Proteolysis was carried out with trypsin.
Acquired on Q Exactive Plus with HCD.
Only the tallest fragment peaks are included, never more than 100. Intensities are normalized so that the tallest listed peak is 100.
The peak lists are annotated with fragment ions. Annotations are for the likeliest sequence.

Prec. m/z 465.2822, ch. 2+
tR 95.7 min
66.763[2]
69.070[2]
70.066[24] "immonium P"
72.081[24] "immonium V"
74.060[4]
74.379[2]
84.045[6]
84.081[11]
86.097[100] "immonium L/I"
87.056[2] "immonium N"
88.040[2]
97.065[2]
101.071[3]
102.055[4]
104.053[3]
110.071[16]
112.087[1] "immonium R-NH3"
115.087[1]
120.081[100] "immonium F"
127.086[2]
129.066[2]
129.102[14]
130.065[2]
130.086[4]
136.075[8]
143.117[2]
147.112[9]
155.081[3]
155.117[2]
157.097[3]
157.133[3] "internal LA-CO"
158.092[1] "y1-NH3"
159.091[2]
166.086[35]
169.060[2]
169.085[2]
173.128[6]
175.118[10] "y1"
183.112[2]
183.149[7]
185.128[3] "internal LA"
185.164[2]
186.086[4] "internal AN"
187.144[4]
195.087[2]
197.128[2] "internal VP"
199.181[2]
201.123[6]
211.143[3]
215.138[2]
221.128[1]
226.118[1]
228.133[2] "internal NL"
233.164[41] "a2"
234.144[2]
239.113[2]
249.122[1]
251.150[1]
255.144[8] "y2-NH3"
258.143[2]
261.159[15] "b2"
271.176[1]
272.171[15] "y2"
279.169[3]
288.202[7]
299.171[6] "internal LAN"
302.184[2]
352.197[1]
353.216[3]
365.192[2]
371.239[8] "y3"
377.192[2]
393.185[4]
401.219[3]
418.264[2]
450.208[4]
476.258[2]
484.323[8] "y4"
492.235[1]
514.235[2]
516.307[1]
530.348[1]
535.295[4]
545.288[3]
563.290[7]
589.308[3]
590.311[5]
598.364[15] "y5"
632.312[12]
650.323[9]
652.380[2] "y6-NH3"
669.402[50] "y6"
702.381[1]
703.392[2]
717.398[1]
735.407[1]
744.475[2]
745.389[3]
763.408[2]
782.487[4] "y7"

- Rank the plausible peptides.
  FLANLVPR
Confidence in the match: very high, 99%

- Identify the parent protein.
  GTP-binding protein REM 2 (Rem2, Q8VEL9), residues 316 to 323.

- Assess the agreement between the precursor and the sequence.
  theoretical_mz=465.2820; error=+0.4 ppm.

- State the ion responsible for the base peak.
  That peak, m/z 86.097, is immonium L/I: the immonium ion of leucine or isoleucine.

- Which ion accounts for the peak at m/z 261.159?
  The annotation at m/z 261.159 is b2, which stands for the first 2 residues (FL), charge 1+.